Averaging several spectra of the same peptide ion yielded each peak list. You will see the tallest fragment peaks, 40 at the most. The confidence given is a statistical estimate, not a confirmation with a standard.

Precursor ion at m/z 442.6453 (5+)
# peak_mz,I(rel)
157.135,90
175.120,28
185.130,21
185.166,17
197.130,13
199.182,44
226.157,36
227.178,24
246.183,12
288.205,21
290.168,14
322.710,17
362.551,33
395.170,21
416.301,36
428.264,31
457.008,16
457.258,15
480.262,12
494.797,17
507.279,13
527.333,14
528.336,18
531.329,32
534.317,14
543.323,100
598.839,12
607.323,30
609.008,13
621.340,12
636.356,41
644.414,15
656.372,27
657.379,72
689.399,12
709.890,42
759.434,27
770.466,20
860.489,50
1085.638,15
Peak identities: 175.120 [y1]; 288.205 [y2]; 416.301 [y3]; 531.329 [y4]; 644.414 [y5]; 322.710 [y5^2+]; 860.489 [y7]; 494.797 [y8^2+]; 1085.638 [y9]; 543.323 [y9^2+]; 362.551 [y9^3+]; 636.356 [y11^2+]; 709.890 [y12^2+]; 609.008 [y16^3+]; 185.130 [b2]; 534.317 [y9-H2O^2+]; 598.839 [y10-H2O^2+]; 157.135 [a2]; 226.157 [internal PK]; 395.170 [internal AEHG]
Best hit: ALAEHGIVFGEPKTDIDKIR
ID confidence: 0.99
Calculated mass: 2208.1903 Da; Residues the ladder does not order: A1-L2, A3-E4, H5-V8, G10-E11, T14-D15

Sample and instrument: Taxon: Escherichia coli. Peptides were fragmented with HCD.